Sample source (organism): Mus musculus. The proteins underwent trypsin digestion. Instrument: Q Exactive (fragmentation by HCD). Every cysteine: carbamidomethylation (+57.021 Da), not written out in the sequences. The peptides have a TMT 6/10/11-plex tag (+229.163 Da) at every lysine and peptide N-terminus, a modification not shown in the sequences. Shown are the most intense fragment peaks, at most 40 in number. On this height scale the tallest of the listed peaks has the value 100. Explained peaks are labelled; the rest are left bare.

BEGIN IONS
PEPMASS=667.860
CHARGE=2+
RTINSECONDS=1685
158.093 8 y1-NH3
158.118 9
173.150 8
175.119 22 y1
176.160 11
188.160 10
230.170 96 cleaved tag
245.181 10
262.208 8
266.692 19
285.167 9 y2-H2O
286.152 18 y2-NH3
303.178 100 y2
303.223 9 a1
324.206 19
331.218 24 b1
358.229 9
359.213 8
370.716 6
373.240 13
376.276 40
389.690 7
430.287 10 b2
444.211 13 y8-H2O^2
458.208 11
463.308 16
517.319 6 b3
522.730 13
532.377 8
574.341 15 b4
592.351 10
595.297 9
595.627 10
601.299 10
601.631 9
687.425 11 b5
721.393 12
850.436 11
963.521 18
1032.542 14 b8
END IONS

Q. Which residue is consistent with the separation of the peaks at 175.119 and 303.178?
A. A residue mass of 128.059, that of glutamine (Q), matches the observed gap of 128.059.

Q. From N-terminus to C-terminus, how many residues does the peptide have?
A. Residue count: 10.

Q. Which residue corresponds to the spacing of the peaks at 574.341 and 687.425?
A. Delta = 113.084; match: leucine or isoleucine (L/I) (residue mass 113.084).

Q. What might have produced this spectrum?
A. TVSGLTEDQR - firm, 99%

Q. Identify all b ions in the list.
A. b1, b2, b3, b4, b5 and b8.

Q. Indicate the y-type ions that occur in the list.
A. y1 and y2.

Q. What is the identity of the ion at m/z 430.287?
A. m/z 430.287 = b2; the first 2 residues (TV), charge 1+.